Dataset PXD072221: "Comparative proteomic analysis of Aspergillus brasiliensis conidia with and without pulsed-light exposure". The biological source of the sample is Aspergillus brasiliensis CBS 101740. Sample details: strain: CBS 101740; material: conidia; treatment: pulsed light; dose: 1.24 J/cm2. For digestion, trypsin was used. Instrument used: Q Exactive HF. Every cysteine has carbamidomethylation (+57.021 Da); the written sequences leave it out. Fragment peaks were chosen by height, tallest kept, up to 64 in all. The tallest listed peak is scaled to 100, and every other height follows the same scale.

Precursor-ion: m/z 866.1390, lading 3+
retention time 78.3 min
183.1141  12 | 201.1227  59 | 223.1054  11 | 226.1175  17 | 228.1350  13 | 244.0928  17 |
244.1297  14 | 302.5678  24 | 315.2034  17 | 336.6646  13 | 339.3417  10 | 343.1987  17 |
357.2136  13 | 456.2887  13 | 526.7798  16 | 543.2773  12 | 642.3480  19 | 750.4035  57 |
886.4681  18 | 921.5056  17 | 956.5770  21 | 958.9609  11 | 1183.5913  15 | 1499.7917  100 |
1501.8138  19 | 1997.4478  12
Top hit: SLVDQVIATAVPESTEPDKVSIAVK
ID confidence: 0.90
Runners-up: n/a
Calculated mass: 2595.4007 Da
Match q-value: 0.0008
Protein's organism: Aspergillus brasiliensis
Measured neutral mass: 2595.395 Da
Order taken from the database: S1-L2, V3-Q5, A8-V11, P12-E16, P17-K25
Marked peaks: 183.1141 -> b2-H2O; 201.1227 -> b2; 228.1350 -> int QV; 244.0928 -> int DQ; 244.1297 -> int DK; 315.2034 -> int KVS; 343.1987 -> int DKV; 357.2136 -> int IATA; 543.2773 -> b5; 642.3480 -> b6; 750.4035 -> y14 2+; 921.5056 -> y18 2+; 956.5770 -> y9; 1499.7917 -> y14